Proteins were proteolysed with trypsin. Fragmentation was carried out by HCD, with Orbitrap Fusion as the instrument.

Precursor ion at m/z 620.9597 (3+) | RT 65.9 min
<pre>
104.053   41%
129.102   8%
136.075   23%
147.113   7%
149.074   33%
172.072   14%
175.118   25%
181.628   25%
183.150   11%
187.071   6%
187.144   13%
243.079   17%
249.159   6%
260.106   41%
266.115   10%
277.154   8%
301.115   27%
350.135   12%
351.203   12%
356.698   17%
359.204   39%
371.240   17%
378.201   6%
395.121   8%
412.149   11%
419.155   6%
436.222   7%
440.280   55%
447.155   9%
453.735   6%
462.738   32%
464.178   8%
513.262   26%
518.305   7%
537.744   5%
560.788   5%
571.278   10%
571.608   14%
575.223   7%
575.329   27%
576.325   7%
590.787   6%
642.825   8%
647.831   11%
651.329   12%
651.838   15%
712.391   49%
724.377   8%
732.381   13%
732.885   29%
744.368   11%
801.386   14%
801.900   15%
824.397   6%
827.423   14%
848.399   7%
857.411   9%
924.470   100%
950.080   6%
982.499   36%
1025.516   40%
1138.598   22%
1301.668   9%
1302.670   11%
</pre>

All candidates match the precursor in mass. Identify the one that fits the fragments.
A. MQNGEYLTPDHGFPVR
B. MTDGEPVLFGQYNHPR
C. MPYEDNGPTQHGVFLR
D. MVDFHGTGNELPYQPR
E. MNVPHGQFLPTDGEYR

(A)

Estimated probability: 0.99
Labelled peaks: y8 (924.47); y6 (712.39); b2 (260.11); M immonium (104.05); y9 (1025.52); y8++ (462.74); internal NGE (301.12); y5 (575.33); y9++ (513.26); y1 (175.12); Y immonium (136.08); y10 (1138.60); b2-NH3 (243.08); y6++ (356.70); y3 (371.24); internal NG (172.07); y14++ (801.39); y7 (827.42); y11++ (651.33); internal GEY (350.14); y13++ (744.37); y11 13C (1302.67); y11 (1301.67); y11-NH3++ (642.83); internal YL (277.15); internal NGEY (464.18); y4 (518.31); y8-H2O++ (453.74); internal YL-CO (249.16); internal YLT (378.20); internal GE (187.07)